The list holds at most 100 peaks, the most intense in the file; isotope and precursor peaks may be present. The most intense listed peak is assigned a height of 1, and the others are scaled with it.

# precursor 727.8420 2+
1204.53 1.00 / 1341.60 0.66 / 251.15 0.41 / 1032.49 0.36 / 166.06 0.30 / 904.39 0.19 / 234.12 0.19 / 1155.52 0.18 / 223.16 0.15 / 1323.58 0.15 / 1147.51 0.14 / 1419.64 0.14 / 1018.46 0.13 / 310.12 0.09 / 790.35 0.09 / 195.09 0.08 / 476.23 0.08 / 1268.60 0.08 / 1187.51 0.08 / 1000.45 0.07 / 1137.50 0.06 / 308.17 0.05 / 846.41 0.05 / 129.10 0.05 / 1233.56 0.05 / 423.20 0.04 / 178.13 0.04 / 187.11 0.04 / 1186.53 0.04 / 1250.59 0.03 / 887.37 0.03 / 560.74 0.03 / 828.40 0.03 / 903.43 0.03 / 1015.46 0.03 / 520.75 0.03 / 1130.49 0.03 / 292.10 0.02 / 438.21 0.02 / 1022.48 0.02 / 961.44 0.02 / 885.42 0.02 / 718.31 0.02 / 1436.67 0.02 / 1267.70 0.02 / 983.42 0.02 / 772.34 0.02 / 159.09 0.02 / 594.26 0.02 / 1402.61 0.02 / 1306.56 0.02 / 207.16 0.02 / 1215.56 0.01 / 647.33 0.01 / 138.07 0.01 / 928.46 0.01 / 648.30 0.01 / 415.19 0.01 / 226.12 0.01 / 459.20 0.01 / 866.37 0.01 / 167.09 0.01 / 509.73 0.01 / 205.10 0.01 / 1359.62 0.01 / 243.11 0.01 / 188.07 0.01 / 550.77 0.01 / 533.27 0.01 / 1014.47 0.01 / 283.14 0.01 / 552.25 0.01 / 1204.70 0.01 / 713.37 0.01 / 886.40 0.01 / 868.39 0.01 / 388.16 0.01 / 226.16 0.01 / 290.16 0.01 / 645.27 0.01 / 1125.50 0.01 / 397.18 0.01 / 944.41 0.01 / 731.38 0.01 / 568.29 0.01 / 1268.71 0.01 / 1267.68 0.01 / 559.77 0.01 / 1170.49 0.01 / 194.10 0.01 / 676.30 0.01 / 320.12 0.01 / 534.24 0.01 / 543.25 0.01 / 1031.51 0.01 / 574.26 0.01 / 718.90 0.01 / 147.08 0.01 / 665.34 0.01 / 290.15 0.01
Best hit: IHGDKNQGERDW
ID confidence: confident, 99%
Calculated mass: 1453.6698 Da; Precursor error: -0.3 ppm; Matched intensity: 66%; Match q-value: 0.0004; Protein match: RNA helicase (ddx-17, Q9XUW5); Residues: 406-417; Neutral mass: 1453.669 Da; Order taken from the database: Q7-E9
Annotation: y1 +W 205.10, y2 +D 320.12, y3 +R 476.23, y6 +QGE 790.35, y7 +N 904.39, y8 +K 1032.49, y9 +D 1147.51, y9 2+ 574.26, y10 +G 1204.53, y11 +H 1341.60, b2 +IH 251.15, b3 +G 308.17, b4 +D 423.20, b6 +KN 665.34, b10 2+ 568.29, b11 +D 1250.59, y3-NH3 459.20, y5-NH3 645.27, y6-H2O 772.34, y7-NH3 887.37, y8-H2O 1014.47, y8-NH3 1015.46, y9-NH3 1130.49, y10-H2O 1186.53, y10-NH3 1187.51, y10-NH3 2+ 594.26, y11-H2O 1323.58, b3-H2O 290.16, b6-H2O 647.33, b10-NH3 2+ 559.77, b11-NH3 1233.56, a2 223.16, int HG-CO 167.09, int HG 195.09, int NQ 243.11, int HGD 310.12, int GDKN 415.19, int HGDK 438.21, immonium W 159.09

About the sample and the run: Organism of origin: Caenorhabditis elegans. Sample conditions: strain: syp-4::ha(ie29); gfp::cosa-1(meIs8); genotype: HA-tagged SYP-4, GFP-tagged COSA-1; material: meiotic nuclei from germline; time: young adult (48 hours after L1); medium: peptone-enriched nematode growth medium with E. coli OP50; treatment: bait: anti-HA antibody (SYP-4::HA); extract: anti-HA immunoprecipitation, in-gel digestion. The sample was digested using chymotrypsin.